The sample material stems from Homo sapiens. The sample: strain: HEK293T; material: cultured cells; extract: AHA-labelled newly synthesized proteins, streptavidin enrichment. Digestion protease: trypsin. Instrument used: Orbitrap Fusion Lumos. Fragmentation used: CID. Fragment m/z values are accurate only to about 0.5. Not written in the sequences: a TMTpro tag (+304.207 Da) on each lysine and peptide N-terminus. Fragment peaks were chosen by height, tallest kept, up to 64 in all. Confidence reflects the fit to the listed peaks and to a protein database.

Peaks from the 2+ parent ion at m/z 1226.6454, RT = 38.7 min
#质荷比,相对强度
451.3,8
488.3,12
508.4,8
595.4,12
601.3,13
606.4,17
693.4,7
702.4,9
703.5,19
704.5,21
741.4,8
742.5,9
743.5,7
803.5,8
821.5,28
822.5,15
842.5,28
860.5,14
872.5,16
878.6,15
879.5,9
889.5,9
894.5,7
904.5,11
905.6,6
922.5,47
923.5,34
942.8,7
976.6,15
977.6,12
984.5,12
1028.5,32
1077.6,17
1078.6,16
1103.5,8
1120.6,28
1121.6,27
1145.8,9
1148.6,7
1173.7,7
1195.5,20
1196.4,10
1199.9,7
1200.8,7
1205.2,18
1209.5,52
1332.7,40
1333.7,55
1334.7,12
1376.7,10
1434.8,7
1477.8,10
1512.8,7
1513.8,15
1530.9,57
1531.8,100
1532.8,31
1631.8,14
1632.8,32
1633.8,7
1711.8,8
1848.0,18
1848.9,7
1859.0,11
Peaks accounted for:
- 451.3: y1 +K
- 508.4: y2 +G
- 595.4: y3 +S
- 742.5: y4 +F
- 889.5: y5 +F
- 976.6: y6 +S
- 1077.6: y7 +T
- 1148.6: y8 +A
- 1332.7: y10 +PS
- 1530.9: y12 +PT
- 1631.8: y13 +T
- 606.4: b3 +TAE
- 693.4: b4 +S
- 821.5: b5 +Q
- 922.5: b6 +T
- 1120.6: b8 +PT
- 872.5: y5-NH3
- 1512.8: y12-H2O
- 1513.8: y12-NH3
- 803.5: b5-H2O
- 904.5: b6-H2O
- 1103.5: b8-NH3
- 1200.8: b9-NH3
- 894.5: a6
- 822.5: b5 isotope
- 923.5: b6 isotope
- 977.6: y6 isotope
Match: TAESQTPTPSATSFFSGK, 99%
Modifications: only the fixed ones
Chemical formula: C96[13C]14H172N22[15N]4O36
Theoretical neutral mass: 2451.2779 Da
Precursor mass error: -0.7 ppm
Intensity explained: 40%
Bond coverage: 13 of 17
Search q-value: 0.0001
Protein: Double-stranded RNA-specific adenosine deaminase (ADAR, P55265)
Order not fixed by the main ion series: T1-E3, P7-T8, P9-S10